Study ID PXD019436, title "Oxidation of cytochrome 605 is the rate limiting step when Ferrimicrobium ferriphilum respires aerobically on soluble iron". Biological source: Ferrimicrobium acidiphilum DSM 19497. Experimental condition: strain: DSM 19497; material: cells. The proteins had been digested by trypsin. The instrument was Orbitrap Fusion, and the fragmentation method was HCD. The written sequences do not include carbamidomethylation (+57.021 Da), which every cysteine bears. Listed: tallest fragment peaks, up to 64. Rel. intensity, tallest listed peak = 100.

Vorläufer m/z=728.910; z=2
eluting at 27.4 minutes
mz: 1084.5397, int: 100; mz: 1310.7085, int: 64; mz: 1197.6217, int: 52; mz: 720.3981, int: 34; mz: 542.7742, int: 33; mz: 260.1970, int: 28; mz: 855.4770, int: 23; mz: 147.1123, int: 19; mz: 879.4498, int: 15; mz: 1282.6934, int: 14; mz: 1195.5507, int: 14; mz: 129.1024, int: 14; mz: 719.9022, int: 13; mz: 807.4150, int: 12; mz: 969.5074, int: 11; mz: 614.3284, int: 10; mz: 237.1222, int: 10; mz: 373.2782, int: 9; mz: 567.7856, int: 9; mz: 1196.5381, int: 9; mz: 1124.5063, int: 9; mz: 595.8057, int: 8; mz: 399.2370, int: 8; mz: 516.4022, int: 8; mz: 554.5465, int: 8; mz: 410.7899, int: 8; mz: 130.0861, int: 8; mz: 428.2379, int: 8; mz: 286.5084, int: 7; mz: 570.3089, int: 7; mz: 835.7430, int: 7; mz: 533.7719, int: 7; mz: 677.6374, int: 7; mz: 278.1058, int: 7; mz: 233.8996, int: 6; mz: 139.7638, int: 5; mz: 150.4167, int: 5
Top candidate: RELGGTLQNDILK
Probability correct: 99%
Share of listed intensity explained: 74%
Cleavages seen: 7 of 12
Protein: Methylmalonyl-CoA mutase large subunit (mutB, A0A0D8FW88)
Organism: Ferrimicrobium acidiphilum
Measured neutral mass: 1455.805 Da
Fragment matches: [(147.1123, "y1"), (260.1970, "y2"), (373.2782, "y3"), (399.2370, "b3"), (614.3284, "b6"), (855.4770, "b8"), (428.2379, "b8(2+)"), (969.5074, "b9"), (1084.5397, "b10"), (542.7742, "b10(2+)"), (1197.6217, "b11"), (1310.7085, "b12"), (129.1024, "y1-H2O"), (130.0861, "y1-NH3"), (1282.6934, "y12-H2O"), (533.7719, "b10-H2O(2+)"), (719.9022, "p-H2O(2+)"), (720.3981, "p-NH3(2+)")]